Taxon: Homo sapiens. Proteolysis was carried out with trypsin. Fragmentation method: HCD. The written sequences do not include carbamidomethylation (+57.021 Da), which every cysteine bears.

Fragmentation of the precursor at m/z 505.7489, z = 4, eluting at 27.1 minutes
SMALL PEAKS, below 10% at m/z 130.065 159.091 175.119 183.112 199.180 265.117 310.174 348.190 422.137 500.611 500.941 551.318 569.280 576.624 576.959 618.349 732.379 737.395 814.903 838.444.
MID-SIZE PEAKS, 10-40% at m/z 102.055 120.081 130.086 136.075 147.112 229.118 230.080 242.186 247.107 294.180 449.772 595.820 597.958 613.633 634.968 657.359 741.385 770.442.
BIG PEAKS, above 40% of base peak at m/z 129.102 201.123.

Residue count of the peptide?
16 residues in total.

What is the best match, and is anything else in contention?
{"VEYM[Oxidation]EEEKKTWGTVFK": "secure"}

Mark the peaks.
immonium E 102.055, immonium F 120.081, y1-H2O 129.102, y1-NH3 130.086, immonium Y 136.075, y1 147.112, immonium W 159.091, a2 201.123, b2 229.118, y2 294.180, int(TVF) 348.190, y5 551.318, y14+++ 597.958, y12-H2O++ 732.379, y6 737.395, y12++ 741.385, y13++ 814.903, y7 838.444

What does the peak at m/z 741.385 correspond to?
m/z: 741.385 | Ion: y12++ | Description: the last 12 residues (EEEKKTWGTVFK), charge 2+

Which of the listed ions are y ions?
y1, y2, y5, y6, y7, y12, y13 and y14.